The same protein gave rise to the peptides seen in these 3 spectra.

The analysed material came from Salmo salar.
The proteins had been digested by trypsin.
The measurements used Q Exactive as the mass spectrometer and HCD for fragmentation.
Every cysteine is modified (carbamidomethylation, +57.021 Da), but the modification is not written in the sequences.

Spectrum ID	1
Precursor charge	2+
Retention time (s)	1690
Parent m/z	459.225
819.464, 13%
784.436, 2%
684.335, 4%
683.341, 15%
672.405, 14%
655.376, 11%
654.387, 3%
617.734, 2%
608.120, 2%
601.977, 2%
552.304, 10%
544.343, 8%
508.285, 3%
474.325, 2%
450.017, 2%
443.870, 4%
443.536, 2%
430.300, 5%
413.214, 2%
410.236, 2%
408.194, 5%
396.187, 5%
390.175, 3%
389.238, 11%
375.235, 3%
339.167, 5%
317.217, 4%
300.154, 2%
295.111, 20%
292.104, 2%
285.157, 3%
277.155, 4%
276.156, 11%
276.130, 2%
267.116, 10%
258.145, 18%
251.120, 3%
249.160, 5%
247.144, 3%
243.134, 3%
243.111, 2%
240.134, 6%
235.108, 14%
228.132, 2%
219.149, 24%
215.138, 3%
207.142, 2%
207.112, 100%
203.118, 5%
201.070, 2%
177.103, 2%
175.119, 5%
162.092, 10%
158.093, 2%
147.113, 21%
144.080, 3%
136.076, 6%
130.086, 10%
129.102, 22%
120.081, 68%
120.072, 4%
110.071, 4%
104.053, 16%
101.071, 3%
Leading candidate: SFMYIEK (firm)
Fragment matches: 104.053 is imm M | 120.081 is imm F | 129.102 is y1-H2O | 130.086 is y1-NH3 | 136.076 is imm Y | 147.113 is y1 | 207.112 is a2 | 215.138 is IE-CO internal | 235.108 is b2 | 243.134 is IE internal | 249.160 is YI-CO internal | 258.145 is y2-H2O | 267.116 is MY-CO internal | 276.156 is y2 | 277.155 is YI internal | 295.111 is MY internal | 389.238 is y3 | 408.194 is MYI internal | 552.304 is y4 | 683.341 is y5
Likely interfering peptide: VFQNLGLK, 2+, precursor 459.77. Ions: 247.144 is b2 | 317.217 is y3 | 430.300 is y4 | 544.343 is y5 | 672.405 is y6

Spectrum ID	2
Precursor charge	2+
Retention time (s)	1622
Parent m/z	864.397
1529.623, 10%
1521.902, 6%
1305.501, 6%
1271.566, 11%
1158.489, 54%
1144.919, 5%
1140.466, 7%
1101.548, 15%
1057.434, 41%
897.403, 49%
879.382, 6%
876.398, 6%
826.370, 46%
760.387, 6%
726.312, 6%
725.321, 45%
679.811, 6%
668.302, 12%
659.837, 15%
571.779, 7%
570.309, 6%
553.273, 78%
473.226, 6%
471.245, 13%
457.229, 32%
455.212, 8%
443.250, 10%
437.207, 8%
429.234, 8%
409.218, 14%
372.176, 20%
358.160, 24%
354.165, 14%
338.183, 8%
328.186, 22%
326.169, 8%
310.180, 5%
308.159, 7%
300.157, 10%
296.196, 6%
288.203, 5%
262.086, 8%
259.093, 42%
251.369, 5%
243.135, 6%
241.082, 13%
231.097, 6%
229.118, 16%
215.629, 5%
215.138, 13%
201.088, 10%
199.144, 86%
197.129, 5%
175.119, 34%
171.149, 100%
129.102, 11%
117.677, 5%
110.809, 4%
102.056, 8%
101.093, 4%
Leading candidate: VVEELTCATGDGSAYR (firm)
Fragment matches: 102.056 is imm E | 171.149 is a2 | 175.119 is y1 | 197.129 is LT-H2O internal | 199.144 is b2 | 215.138 is LT internal | 229.118 is VE internal | 231.097 is EE-CO internal | 241.082 is EE-H2O internal | 243.135 is EL internal | 259.093 is EE internal | 262.086 is TC internal | 310.180 is b3-H2O | 328.186 is b3 | 338.183 is y2 | 354.165 is EEL-H2O internal | 358.160 is VEE internal | 372.176 is EEL internal | 409.218 is y3 | 429.234 is a4 | 457.229 is b4 | 471.245 is VEEL internal | 473.226 is EELT internal | 553.273 is y5 | 570.309 is b5 | 668.302 is y6 | 725.321 is y7 | 826.370 is y8 | 879.382 is y9-H2O | 897.403 is y9 | 1057.434 is y10 | 1140.466 is y11-H2O | 1158.489 is y11 | 1271.566 is y12

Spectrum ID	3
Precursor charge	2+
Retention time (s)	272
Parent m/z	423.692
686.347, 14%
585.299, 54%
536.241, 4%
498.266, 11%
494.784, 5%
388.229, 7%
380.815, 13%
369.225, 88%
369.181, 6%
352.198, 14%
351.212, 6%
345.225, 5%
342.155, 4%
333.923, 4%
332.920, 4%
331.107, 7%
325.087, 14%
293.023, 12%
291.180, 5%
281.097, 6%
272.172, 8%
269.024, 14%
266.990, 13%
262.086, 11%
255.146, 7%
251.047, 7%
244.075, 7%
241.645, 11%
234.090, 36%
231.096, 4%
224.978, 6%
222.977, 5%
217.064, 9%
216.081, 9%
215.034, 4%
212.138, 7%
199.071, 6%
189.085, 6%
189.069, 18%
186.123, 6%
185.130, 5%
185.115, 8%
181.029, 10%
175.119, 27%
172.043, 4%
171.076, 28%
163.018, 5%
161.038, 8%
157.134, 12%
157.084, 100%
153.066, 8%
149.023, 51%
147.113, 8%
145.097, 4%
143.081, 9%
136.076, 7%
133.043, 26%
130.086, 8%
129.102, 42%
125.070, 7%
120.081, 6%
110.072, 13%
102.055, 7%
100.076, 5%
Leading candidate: CTSEPPR (firm)
Fragment matches: 102.055 is imm E | 133.043 is a1 | 175.119 is y1 | 234.090 is a2 | 244.075 is b2-H2O | 255.146 is y2-NH3 | 262.086 is b2 | 272.172 is y2 | 331.107 is b3-H2O | 351.212 is y3-H2O | 352.198 is y3-NH3 | 369.225 is y3 | 498.266 is y4 | 585.299 is y5 | 686.347 is y6

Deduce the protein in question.
Plasminogen (LOC106571394, A0A1S3MAB2).

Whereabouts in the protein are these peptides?
SFMYIEK (63-69), CTSEPPR (262-268), VVEELTCATGDGSAYR (269-284).

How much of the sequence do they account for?
Sequence coverage is 4% (30 of 806 residues).